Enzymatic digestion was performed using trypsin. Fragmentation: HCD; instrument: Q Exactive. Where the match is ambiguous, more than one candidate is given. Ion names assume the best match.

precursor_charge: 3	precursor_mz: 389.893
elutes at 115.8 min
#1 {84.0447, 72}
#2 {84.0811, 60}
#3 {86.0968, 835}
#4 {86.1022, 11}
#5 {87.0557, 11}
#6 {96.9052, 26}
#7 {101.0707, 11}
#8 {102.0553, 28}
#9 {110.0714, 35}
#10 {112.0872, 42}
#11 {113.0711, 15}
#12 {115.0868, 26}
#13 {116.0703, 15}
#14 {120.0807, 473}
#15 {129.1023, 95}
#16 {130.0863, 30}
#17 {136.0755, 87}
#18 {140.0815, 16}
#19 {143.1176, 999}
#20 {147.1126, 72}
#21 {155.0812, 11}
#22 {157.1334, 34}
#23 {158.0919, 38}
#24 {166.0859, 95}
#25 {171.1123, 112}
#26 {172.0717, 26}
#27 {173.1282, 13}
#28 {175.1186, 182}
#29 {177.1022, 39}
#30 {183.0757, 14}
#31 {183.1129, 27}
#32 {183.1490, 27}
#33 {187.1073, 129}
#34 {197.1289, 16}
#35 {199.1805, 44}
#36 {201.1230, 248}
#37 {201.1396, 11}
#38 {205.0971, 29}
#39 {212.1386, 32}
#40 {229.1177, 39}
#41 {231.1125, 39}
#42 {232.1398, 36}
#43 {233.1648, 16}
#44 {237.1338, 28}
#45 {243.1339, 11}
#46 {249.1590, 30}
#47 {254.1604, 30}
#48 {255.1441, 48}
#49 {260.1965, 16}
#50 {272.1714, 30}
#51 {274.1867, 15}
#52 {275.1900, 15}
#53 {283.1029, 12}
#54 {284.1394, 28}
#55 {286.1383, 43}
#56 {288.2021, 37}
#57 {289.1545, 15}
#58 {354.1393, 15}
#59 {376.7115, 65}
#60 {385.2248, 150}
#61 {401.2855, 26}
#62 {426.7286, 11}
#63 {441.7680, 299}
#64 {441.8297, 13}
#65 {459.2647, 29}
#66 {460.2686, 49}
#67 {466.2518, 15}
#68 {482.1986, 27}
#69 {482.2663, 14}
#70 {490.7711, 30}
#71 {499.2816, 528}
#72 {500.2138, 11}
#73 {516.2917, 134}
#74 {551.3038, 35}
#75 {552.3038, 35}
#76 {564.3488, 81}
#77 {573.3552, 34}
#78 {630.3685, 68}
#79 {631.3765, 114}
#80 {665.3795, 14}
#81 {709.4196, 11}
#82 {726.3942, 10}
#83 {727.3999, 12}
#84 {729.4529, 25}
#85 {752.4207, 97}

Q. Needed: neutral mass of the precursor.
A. Applying (m/z − 1.00728) × 3 yields 1166.657 Da.

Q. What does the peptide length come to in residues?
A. A total of 10 residues.

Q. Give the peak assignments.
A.
mz,ion
175.1186,y1 +R
272.1714,y2 +P
516.2917,y4 +PF
385.2248,y6++ +PR
441.7680,y7++ +L
499.2816,y8++ +D
171.1123,b2 +GI
286.1383,b3 +D
158.0919,y1-NH3
254.1604,y2-H2O
255.1441,y2-NH3
752.4207,y6-NH3
376.7115,y6-NH3++
490.7711,y8-NH3++
143.1176,a2
201.1230,int. ID-CO
229.1177,int. ID
86.0968,L/I immonium
112.0872,R-NH3 immonium
120.0807,F immonium

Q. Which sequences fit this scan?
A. GIDLPRPFPR [almost certain]

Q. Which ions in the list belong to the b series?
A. b2 and b3.

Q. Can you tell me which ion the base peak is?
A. The ion at m/z 143.1176 is a2, corresponding to the first 2 residues (GI), charge 1+, minus CO.

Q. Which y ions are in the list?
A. y1, y2, y4, y6, y7 and y8.